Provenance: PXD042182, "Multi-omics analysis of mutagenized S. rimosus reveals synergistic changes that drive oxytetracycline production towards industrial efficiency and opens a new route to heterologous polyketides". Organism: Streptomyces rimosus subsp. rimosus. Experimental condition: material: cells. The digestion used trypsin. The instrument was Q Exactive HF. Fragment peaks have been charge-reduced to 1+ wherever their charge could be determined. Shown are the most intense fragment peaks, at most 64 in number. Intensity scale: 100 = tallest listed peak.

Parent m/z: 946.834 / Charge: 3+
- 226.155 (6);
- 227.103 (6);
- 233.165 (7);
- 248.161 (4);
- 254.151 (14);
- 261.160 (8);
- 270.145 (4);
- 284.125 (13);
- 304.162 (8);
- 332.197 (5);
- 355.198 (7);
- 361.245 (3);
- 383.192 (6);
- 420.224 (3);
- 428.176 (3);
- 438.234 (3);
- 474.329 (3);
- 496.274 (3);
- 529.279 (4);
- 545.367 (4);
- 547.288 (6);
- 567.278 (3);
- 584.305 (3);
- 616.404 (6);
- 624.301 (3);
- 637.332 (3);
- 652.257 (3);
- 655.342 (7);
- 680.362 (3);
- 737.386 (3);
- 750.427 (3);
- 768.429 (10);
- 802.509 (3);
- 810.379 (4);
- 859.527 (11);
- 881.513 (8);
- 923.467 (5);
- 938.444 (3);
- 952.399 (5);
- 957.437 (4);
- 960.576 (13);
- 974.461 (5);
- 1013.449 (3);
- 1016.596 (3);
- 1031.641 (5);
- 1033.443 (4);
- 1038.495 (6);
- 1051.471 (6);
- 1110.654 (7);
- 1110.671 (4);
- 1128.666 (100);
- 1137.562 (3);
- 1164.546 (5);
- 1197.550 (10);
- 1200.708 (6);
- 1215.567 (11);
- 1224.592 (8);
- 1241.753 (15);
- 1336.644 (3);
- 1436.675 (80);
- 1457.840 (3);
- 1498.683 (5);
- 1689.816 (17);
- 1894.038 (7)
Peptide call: FIATNPDNTGPSPEGVLPATGSVAALITK (prob. 99%)
Molecular formula: C126H204N32O42 | Backbone bonds with an ion: 16 of 28 | Protein match: Ribonucleotide monophosphatase NagD (nagD, A0ABY3ZAY2) | Location: 145-173 | Species: Streptomyces rimosus | Precursor neutral mass: 2837.480 Da | Order taken from the database: F1-I2, T4-N5, P6-T9, G10-S12, P13-G15, P18-A19, S22-V23, T28-K29
Peaks accounted for:
248.16: y2
361.25: y3
474.33: y4
545.37: y5
616.40: y6
802.51: y8
859.53: y9
960.58: y10
1128.67: y12
1241.75: y13
261.16: b2
332.20: b3
547.29: b5
974.46: b9
1215.57: b12
1498.68: b15
1110.65: y12-H2O
529.28: b5-H2O
957.44: b9-NH3
1197.55: b12-H2O
233.17: a2
227.10: internal PE
270.15: internal PAT
284.13: internal PEG
383.19: internal PEGV
428.18: internal TNPD
567.28: internal PSPEGV